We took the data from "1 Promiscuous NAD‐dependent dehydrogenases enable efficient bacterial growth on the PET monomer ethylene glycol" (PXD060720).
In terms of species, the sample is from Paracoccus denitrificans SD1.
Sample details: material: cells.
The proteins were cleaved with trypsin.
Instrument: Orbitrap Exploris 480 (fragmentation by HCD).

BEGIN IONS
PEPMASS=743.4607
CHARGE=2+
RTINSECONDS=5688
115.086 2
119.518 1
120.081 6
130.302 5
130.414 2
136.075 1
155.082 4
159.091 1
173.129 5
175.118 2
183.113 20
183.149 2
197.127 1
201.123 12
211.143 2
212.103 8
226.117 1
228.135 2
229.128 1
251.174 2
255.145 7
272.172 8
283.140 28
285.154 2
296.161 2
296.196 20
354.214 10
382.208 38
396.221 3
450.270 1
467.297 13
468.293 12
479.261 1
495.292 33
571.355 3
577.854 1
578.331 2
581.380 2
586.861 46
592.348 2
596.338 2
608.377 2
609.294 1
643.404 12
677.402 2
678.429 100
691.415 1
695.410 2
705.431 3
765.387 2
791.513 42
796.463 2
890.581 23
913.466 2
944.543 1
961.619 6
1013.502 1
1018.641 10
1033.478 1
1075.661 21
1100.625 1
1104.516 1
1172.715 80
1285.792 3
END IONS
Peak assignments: 155.08 -> int(PG); 173.13 -> a2+; 175.12 -> y1+; 183.11 -> b2-H2O+; 183.15 -> int(LP-CO); 197.13 -> int(PV); 201.12 -> b2+; 211.14 -> int(LP); 212.10 -> int(PGG); 228.14 -> int(GAV); 255.15 -> y2-NH3+; 272.17 -> y2+; 283.14 -> int(PGGA); 285.15 -> int(GGAV); 296.20 -> b3-H2O+; 354.21 -> y3-NH3+; 382.21 -> int(PGGAV); 450.27 -> b5-H2O+; 468.29 -> y4+; 495.29 -> int(PGGAVL); 578.33 -> b7-H2O+; 581.38 -> y5+; 586.86 -> y12++; 596.34 -> b7+; 643.40 -> y13++; 677.40 -> b8-H2O+; 678.43 -> y6+; 695.41 -> b8+; 791.51 -> y7+; 890.58 -> y8+; 961.62 -> y9+; 1075.66 -> y11+; 1172.72 -> y12+; 1285.79 -> y13+
Interpretation: VTLPGGAVLPLPVPR (almost certain)
Formula: C70H120N18O17
Error: -0.7 ppm
Bond coverage: 11 of 14
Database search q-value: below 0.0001
Protein match: sn-glycerol-3-phosphate import ATP-binding protein UgpC (ugpC, A1B9Q7)
Order taken from the database: V1-T2, P12-V13